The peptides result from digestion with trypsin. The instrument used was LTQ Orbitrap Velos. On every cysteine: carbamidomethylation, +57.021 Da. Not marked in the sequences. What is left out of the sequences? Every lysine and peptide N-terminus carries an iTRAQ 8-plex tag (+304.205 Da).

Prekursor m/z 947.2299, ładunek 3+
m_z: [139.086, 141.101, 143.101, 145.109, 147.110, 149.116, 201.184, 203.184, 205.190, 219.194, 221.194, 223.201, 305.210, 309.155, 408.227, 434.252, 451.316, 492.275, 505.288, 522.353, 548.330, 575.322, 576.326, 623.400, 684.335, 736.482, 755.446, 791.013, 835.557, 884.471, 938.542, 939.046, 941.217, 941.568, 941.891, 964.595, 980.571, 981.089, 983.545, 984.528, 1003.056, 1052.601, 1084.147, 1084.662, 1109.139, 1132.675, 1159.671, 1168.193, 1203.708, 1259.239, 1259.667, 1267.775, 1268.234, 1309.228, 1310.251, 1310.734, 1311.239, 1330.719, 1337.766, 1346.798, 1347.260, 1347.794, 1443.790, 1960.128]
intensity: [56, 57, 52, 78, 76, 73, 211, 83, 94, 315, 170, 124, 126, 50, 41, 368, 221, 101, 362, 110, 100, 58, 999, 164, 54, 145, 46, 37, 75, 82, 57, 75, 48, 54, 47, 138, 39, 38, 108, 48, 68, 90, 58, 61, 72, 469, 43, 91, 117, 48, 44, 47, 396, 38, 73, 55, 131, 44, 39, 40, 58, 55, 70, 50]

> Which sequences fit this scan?
EAAPPNVFEALKEVLTAK (99%)

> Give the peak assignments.
451.316 -> y1, 522.353 -> y2, 623.400 -> y3, 736.482 -> y4, 835.557 -> y5, 964.595 -> y6, 791.013 -> y9(2+), 1084.147 -> y14(2+), 1132.675 -> y15(2+), 1168.193 -> y16(2+), 1203.708 -> y17(2+), 434.252 -> b1, 505.288 -> b2, 576.326 -> b3, 884.471 -> b6, 983.545 -> b7, 1259.667 -> b9, 1443.790 -> b11, 938.542 -> b12(2+), 1003.056 -> b13(2+), 1052.601 -> b14(2+), 1109.139 -> b15(2+), 1159.671 -> b16(2+), 548.330 -> a3, 941.217 -> parent-H2O(3+), 309.155 -> int(PPN), 684.335 -> int(PPNVFE), 305.210 -> whole tag, 939.046 -> b12(2+) M+1

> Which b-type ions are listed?
b1, b2, b3, b6, b7, b9, b11, b12, b13, b14, b15 and b16.

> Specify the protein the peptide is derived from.
NAD(P)-binding domain-containing protein (PHATRDRAFT_26382, B7FVE3), residues 160 to 177.